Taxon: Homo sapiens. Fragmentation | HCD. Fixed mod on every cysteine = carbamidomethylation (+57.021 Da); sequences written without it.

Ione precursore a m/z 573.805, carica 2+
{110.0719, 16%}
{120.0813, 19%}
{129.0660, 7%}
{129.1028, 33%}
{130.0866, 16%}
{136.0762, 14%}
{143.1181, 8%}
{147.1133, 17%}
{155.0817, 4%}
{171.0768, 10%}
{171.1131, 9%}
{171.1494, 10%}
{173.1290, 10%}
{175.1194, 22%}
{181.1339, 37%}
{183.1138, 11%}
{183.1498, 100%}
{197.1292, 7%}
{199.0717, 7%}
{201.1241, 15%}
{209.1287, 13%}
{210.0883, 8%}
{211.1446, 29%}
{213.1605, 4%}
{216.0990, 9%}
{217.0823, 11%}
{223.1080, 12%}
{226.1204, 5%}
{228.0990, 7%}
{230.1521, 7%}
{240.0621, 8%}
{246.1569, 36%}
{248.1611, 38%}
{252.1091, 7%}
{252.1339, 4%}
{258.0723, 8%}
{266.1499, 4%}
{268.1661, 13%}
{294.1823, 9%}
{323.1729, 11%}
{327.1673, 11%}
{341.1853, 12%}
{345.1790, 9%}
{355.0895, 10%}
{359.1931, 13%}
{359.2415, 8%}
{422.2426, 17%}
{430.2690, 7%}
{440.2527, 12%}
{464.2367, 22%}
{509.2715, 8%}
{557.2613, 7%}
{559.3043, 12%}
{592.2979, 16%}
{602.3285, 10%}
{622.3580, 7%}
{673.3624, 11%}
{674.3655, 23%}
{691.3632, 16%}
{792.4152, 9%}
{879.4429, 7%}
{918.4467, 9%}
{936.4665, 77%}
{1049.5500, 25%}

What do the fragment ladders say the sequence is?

Neutral precursor mass: 1145.595 Da, from m/z 573.805 at charge 2+.

y series, read from the C-terminus, beginning at water plus a proton (19.018):
y1 147.1133: +128.0955 = K
y2 248.1611: +101.0478 = T
y4 464.2367: +216.0756 = a gap, perhaps D + T, or E + S
y5 592.2979: +128.0612 = Q
y6 691.3632: +99.0653 = V
y7 792.4152: +101.0520 = T
y8 879.4429: +87.0277 = S
y9 936.4665: +57.0236 = G
y10 1049.5500: +113.0835 = L/I
Between the last y ion and the whole peptide (MH+): 97.05 = P

b series, read from the N-terminus, beginning at a proton (1.007):
b2 211.1446: +210.1373 = a gap, perhaps L/I + P
b3 268.1661: +57.0215 = G

What the steps support is PLGSTVQ<216.0756>TK; they leave the rest open. Each L may be isoleucine.

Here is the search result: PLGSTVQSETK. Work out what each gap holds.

Gap 216.0756 -> SE (216.075)
Peptide mass: 1145.593 Da (calculated).

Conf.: near certain
Assigned peaks: 183.1498 a2+ | 936.4665 y9+ | 248.1611 y2+ | 129.1028 y1-H2O+ | 211.1446 b2+ | 1049.5500 y10+ | 464.2367 y4+ | 147.1133 y1+ | 130.0866 y1-NH3+ | 592.2979 y5+ | 691.3632 y6+ | 201.1241 internal TV | 359.1931 y3-H2O+ | 268.1661 b3+ | 217.0823 internal SE | 183.1138 internal TV-H2O | 173.1290 internal TV-CO | 918.4467 y9-H2O+ | 345.1790 internal GSTV | 792.4152 y7+ | 216.0990 internal QS | 171.1131 internal LG | 143.1181 internal LG-CO | 879.4429 y8+ | 230.1521 y2-H2O+ | 199.0717 internal SE-H2O